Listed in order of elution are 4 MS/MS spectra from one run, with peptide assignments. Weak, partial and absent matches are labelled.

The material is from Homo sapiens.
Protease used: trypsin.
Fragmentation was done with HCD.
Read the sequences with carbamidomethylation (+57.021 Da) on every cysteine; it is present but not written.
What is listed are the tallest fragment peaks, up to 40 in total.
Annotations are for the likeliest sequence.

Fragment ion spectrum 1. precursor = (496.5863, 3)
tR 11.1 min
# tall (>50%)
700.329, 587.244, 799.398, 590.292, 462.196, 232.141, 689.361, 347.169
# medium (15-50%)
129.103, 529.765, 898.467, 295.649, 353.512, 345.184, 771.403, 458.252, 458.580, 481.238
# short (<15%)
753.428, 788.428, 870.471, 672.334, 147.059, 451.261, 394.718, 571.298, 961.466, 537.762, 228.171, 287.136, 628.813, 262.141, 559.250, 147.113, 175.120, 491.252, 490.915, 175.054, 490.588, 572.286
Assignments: 175.120 [y1+ +R]; 232.141 [y2+ +G]; 347.169 [y3+ +N[Deamidated]]; 462.196 [y4+ +D]; 590.292 [y5+ +K]; 295.649 [y5++]; 689.361 [y6+ +V]; 345.184 [y6++]; 788.428 [y7+ +V]; 394.718 [y7++]; 451.261 [y8++ +I]; 587.244 [b5+]; 700.329 [b6+ +I]; 799.398 [b7+ +V]; 898.467 [b8+ +V]; 571.298 [b10++ +KD]; 628.813 [b11++ +N[Deamidated]]; 572.286 [y5-H2O+]; 287.136 [y5-NH3++]; 672.334 [y6-NH3+]; 771.403 [y7-NH3+]; 559.250 [a5+]; 870.471 [a8+]; 490.588 [parent-H2O+++]; 490.915 [parent-NH3+++]; 228.171 [int(VK)]; 491.252 [parent-NH3+++ M+1]
Putative peptide: DRDAEIVVKDN[Deamidated]GR 0.99
Residues the ladder does not order: D1-E5

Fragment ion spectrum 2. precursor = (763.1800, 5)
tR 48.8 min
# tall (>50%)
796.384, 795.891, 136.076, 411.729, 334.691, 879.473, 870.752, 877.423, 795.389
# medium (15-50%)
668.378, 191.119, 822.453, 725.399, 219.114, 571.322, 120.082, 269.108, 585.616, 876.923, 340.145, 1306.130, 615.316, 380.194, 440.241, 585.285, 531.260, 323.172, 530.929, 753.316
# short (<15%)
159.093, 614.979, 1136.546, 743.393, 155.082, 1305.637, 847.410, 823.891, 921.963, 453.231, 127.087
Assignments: 571.322 [y5+]; 668.378 [y6+ +P]; 334.691 [y6++]; 725.399 [y7+ +G]; 822.453 [y8+ +P]; 411.729 [y8++]; 879.473 [y9+ +G]; 440.241 [y9++]; 269.108 [b2+ +MH]; 340.145 [b3+ +A]; 453.231 [b4+ +I]; 1305.637 [b23++]; 870.752 [b23+++]; 127.087 [int(GP-CO)]; 155.082 [int(GP)]; 191.119 [int(AF-CO)]; 219.114 [int(AF)]; 323.172 [int(PPQ)]; 380.194 [int(PPQG)]; 120.082 [Imm-F]; 159.093 [Imm-W]; 1306.130 [b23++ M+1]
Putative peptide: MHAISGWQAFFPMHFQAFHPAVAPPQGPGPPELGR with an M+1 precursor 0.85
Residues the ladder does not order: M1-H2, S5-A23, P24-Q26, P31-R35

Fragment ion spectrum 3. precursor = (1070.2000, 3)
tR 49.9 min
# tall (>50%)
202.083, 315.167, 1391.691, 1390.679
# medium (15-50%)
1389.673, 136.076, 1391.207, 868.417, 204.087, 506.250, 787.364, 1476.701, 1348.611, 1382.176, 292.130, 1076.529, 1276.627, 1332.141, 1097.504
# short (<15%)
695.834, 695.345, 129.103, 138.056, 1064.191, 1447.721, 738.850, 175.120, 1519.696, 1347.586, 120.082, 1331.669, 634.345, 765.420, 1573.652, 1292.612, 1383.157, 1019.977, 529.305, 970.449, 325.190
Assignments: 506.250 [y4+]; 634.345 [y5+ +K]; 1292.612 [y10+]; 1389.673 [y11+ +P]; 695.345 [y11++]; 1476.701 [y12+ +S]; 738.850 [y12++]; 1019.977 [y17++]; 1076.529 [y18++ +L]; 1276.627 [y22++]; 1447.721 [y25++ +LTQ]; 202.083 [b2+ +SN]; 315.167 [b3+ +L]; 529.305 [b5+ +LT]; 129.103 [y1-H2O+]; 1332.141 [y23-NH3++]; 1382.176 [y24-H2O++]; 1391.691 [b25-H2O++]; 1064.191 [parent-H2O+++]; 292.130 [int(QY)]; 120.082 [Imm-F]; 136.076 [Imm-Y]; 1390.679 [y11+ M+1]
Putative peptide: SNLLTQDN[Deamidated]GILTFSNLSPGQYYFKPMMK 0.75; alternatively SNLLTQDNGILTFSNLSPGQYYFKPMMK with an M+1 precursor 0.15
The extra dalton could be deamidation or an isotope peak.

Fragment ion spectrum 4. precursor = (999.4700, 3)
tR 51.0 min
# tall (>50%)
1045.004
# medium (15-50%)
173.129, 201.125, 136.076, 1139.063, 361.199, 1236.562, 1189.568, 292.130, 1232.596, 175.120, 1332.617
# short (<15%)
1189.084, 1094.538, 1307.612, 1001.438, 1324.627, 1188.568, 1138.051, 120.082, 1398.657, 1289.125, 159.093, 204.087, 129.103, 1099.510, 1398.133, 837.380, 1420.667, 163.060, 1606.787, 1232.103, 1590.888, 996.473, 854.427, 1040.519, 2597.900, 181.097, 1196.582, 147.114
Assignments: 175.120 [y1+ +R]; 837.380 [y7+]; 1099.510 [y9+ +VY]; 1236.562 [y10+ +H]; 1307.612 [y11+ +A]; 1420.667 [y12+ +L]; 1606.787 [y13+ +W]; 996.473 [y16++ +AWQ]; 1045.004 [y17++ +P]; 1094.538 [y18++ +V]; 1138.051 [y19++ +S]; 1188.568 [y20++ +T]; 1232.103 [y21++ +S]; 1289.125 [y22++ +N]; 1332.617 [y23++ +S]; 1398.133 [y24++ +M]; 201.125 [b2+ +TV]; 173.129 [a2+]; 292.130 [int(YQ)]; 136.076 [Imm-Y]; 159.093 [Imm-W]; 1232.596 [y21++ M+1]
Putative peptide: TVMSNSTSVPAWQWLAHVYQSQGMMR with an M+1 precursor 0.60; alternatively TVMSN[Deamidated]STSVPAWQWLAHVYQSQGMMR 0.30
The extra dalton could be deamidation or an isotope peak.